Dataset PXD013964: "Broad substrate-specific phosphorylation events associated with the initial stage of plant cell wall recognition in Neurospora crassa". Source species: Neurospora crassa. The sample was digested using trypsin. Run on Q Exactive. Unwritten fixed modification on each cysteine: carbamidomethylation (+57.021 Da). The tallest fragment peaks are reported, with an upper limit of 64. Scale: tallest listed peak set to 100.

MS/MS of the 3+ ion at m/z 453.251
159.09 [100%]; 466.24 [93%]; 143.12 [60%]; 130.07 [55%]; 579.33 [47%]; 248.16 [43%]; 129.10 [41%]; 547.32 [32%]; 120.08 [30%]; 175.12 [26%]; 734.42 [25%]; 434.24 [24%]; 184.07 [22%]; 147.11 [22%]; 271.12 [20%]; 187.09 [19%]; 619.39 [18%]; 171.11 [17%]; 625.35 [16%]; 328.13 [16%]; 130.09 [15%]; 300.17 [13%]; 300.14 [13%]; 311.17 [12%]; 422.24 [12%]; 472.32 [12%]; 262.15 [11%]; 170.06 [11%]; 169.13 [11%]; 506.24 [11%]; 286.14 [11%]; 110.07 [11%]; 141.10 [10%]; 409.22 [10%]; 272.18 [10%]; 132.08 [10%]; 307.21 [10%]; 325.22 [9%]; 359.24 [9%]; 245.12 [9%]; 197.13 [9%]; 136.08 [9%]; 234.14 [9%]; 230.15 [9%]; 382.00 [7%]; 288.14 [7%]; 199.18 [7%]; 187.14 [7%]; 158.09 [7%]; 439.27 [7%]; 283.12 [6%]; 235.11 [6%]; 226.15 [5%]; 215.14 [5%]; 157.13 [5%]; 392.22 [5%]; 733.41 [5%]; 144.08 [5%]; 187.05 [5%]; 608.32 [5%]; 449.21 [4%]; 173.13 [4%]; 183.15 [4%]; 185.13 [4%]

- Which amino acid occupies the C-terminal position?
  Lysine, i.e. K.

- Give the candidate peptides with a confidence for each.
  KPVNWWLWTK (99%)

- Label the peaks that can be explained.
  - y(1)-H2O, 129.10
- y(1)-NH3, 130.09
- y(1), 147.11
- imm. W, 159.09
- b(2), 226.15
- y(2)-H2O, 230.15
- y(2), 248.16
- b(3)-H2O, 307.21
- internal-PVN, 311.17
- b(3), 325.22
- b(4)-NH3, 422.24
- y(3), 434.24
- b(4), 439.27
- y(4), 547.32
- b(5)-NH3, 608.32
- b(5), 625.35
- y(5), 733.41

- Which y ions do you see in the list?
  y1, y2, y3, y4 and y5.

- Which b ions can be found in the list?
  b2, b3, b4 and b5.

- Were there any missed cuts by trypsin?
  No site was missed.